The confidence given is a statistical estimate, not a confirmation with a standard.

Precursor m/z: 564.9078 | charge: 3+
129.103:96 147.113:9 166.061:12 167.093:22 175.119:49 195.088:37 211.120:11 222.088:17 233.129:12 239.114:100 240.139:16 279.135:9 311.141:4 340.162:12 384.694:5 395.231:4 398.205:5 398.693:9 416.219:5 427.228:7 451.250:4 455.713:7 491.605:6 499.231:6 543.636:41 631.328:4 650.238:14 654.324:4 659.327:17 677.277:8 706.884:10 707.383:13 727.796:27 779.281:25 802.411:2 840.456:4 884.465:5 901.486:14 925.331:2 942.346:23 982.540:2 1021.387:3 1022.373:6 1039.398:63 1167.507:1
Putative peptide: THTGEKPYECPDCGR (almost certain, 99%)
PTMs: none | Chemical formula: C69H105N21O25S2 | Matched intensity: 42% | Bond coverage: 7 of 14 | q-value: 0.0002 | Taxon: Mus musculus | Measured neutral mass: 1691.702 Da | Order not shown by the fragments: T1-H2, G4-K6, C10-G14
Labelled peaks: y1 (175.119), a2 (211.120), b2 (239.114), b3 (340.162), y6 (650.238), b6 (654.324), y12^2+ (677.277), y7 (779.281), y8 (942.346), y9-H2O (1021.387), y9-NH3 (1022.373), y9 (1039.398)

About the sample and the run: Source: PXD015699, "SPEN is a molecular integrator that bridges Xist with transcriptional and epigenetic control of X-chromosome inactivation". Sample origin: Mus musculus. The sample: material: nuclear extract; extract: GFP-trap immunoprecipitate. enzyme=trypsin. Peptides were fragmented with HCD and the spectra were recorded on Q Exactive HF-X.